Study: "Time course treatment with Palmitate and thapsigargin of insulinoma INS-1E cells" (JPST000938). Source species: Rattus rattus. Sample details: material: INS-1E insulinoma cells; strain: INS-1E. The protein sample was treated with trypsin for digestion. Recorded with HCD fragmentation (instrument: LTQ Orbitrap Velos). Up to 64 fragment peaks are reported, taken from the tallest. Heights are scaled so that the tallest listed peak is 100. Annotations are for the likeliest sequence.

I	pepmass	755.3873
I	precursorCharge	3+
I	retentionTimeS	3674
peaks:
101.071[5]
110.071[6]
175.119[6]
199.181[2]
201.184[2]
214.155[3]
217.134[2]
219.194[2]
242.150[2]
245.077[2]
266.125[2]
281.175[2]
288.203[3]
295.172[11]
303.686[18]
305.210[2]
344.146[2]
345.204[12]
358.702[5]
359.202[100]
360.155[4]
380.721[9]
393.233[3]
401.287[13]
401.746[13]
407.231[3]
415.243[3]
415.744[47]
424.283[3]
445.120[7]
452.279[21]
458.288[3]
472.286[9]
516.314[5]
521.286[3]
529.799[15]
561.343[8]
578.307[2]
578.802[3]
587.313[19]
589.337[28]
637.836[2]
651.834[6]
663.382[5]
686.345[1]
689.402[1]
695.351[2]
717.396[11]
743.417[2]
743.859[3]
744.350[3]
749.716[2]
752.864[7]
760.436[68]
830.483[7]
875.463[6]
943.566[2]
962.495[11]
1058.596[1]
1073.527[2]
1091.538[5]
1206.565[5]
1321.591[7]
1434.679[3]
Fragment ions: [(175.119, "y1"), (288.203, "y2"), (401.287, "y3"), (516.314, "y4"), (663.382, "y5"), (760.436, "y6"), (380.721, "y6^2"), (875.463, "y7"), (962.495, "y8"), (1091.538, "y9"), (1206.565, "y10"), (1321.591, "y11"), (1434.679, "y12"), (452.279, "b1"), (589.337, "b2"), (295.172, "b2^2"), (717.396, "b3"), (359.202, "b3^2"), (830.483, "b4"), (415.744, "b4^2"), (943.566, "b5"), (472.286, "b5^2"), (1058.596, "b6"), (529.799, "b6^2"), (587.313, "b7^2"), (651.834, "b8^2"), (695.351, "b9^2"), (752.864, "b10^2"), (1073.527, "y9-H2O"), (407.231, "b4-NH3^2"), (521.286, "b6-NH3^2"), (578.307, "b7-H2O^2"), (578.802, "b7-NH3^2"), (686.345, "b9-H2O^2"), (743.859, "b10-H2O^2"), (744.350, "b10-NH3^2"), (424.283, "a1"), (561.343, "a2"), (689.402, "a3"), (749.716, "parent-NH3^3"), (214.155, "QL-CO internal"), (242.150, "QL internal"), (245.077, "DE internal"), (266.125, "HQ internal"), (344.146, "LDD internal"), (360.155, "DPF internal"), (101.071, "imm Q"), (110.071, "imm H"), (305.210, "cleaved tag")]
Proposed sequence: [iTRAQ8plex]-FHQLLDDESDPFDILR (prob. 99%)
Mods: an iTRAQ 8-plex tag on the N-terminus
Monoisotopic mass: 2263.1428 Da
Error: -1.2 ppm
Share of listed intensity explained: 87%
Protein match: Intracellular hyaluronan-binding protein 4 (Habp4, A1L1K8)
Position in protein: 28-43
Order taken from the database: none